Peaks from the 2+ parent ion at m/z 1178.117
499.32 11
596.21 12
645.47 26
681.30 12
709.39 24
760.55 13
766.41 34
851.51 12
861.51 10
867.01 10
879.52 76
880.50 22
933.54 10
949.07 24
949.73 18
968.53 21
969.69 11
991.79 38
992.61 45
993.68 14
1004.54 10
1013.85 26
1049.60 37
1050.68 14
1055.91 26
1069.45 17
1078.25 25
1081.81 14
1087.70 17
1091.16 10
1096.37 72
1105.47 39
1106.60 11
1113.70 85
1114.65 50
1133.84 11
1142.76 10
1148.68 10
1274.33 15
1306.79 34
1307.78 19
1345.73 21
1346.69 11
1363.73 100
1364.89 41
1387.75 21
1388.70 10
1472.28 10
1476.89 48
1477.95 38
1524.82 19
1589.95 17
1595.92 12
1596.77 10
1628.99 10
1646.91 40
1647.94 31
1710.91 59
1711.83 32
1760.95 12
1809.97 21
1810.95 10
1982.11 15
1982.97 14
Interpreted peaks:
m/z 645.47: y6
m/z 760.55: y7
m/z 968.53: y9
m/z 1081.81: y10
m/z 1306.79: y12
m/z 1363.73: y13
m/z 1476.89: y14
m/z 1589.95: y15
m/z 1646.91: y16
m/z 949.07: y18^2
m/z 1013.85: y19^2
m/z 1078.25: y20^2
m/z 1142.76: y21^2
m/z 596.21: b5
m/z 709.39: b6
m/z 766.41: b7
m/z 879.52: b8
m/z 992.61: b9
m/z 1049.60: b10
m/z 1387.75: b13
m/z 1524.82: b14
m/z 1595.92: b15
m/z 1710.91: b16
m/z 1809.97: b17
m/z 1982.11: b19
m/z 991.79: b19^2
m/z 1345.73: y13-18
m/z 1628.99: y16-18
m/z 1133.84: y21-18^2
m/z 861.51: b8-18
m/z 681.30: a6
m/z 851.51: a8
m/z 880.50: b8 iso1
m/z 969.69: y9 iso1
m/z 993.68: b9 iso1
m/z 1050.68: b10 iso1
m/z 1307.78: y12 iso1
m/z 1346.69: y13-18 iso1
m/z 1364.89: y13 iso1
m/z 1388.70: b13 iso1
m/z 1477.95: y14 iso1
m/z 1596.77: b15 iso1
m/z 1647.94: y16 iso1
m/z 1711.83: b16 iso1
m/z 1810.95: b17 iso1
m/z 1982.97: b19 iso1
Top hit: AEEEHLGILGPQLHADVGDKVK
Confidence: very high, 99%
Also possible: none close
PTMs: none; Elemental formula: C103H167N29O34; Cleavages seen: 17 of 21; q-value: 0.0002; Source protein: Ceruloplasmin (CP, P00450); Residues: 800-821

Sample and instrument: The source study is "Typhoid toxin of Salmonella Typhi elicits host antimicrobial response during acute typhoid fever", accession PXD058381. Species of origin: Homo sapiens. Experimental condition: material: blood plasma, immunodepleted of 14 abundant proteins. For digestion, trypsin was used. Fragmentation was carried out by CID, with LTQ Orbitrap Elite as the instrument. MS2 resolution: low (0.5 m/z tolerance).